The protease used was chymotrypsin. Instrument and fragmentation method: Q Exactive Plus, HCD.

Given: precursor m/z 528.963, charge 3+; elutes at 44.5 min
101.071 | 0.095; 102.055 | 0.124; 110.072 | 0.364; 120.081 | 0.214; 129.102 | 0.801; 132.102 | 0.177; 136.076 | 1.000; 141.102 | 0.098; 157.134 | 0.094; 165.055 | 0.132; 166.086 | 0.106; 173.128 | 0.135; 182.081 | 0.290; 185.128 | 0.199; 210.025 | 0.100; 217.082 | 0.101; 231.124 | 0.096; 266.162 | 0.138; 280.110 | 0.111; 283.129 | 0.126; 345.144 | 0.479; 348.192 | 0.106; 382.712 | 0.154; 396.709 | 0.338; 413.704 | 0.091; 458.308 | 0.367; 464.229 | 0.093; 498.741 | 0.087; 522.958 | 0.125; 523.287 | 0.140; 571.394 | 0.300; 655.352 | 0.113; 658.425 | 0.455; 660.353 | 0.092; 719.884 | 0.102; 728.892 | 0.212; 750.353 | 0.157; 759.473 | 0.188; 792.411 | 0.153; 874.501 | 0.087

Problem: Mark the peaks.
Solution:
Imm-E: 102.055
Imm-H: 110.072
y_1: 132.102
b_2: 266.162
b_7(2+): 413.704
y_4: 458.308
b_8(2+): 464.229
b_9-H2O(2+): 498.741
precursor-H2O(3+): 522.958
precursor-NH3(3+): 523.287
y_5: 571.394
y_6: 658.425
y_12(2+): 660.353
y_13-H2O(2+): 719.884
y_13(2+): 728.892
y_7: 759.473
y_8: 874.501

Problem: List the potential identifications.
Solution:
1. KHKSETDTSLIRGL [almost certain]

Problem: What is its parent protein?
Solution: T-complex protein 1 subunit zeta (CCT6A, P40227), residues 197 to 210.

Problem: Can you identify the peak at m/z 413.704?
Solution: At m/z 413.704 the ion is b_7(2+), which denotes the first 7 residues (KHKSETD), charge 2+.